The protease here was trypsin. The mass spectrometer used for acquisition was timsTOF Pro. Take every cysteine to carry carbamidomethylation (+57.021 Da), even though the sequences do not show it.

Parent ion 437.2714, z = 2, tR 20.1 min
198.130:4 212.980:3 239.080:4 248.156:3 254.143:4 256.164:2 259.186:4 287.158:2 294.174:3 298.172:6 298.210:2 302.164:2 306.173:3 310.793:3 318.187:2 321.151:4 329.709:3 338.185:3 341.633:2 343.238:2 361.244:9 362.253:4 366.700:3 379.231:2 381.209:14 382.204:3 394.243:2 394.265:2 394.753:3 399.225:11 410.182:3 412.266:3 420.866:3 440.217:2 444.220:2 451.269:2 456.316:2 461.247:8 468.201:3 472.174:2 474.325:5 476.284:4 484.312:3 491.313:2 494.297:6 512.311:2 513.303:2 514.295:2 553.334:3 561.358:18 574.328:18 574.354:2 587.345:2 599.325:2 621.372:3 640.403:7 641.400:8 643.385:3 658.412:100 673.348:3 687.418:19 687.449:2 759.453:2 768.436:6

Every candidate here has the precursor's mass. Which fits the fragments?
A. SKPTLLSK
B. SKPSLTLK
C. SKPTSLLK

Result: B, SKPSLTLK. Counting the matched b and y ions gives 4 for A, 6 for B and 3 for C.

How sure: 95%
What each peak is:
329.71: y6^2
361.24: y3
382.20: b4-18
399.23: int. PSLT
456.32: y4-18
474.33: y4
513.30: b5
561.36: y5
640.40: y6-18
658.41: y6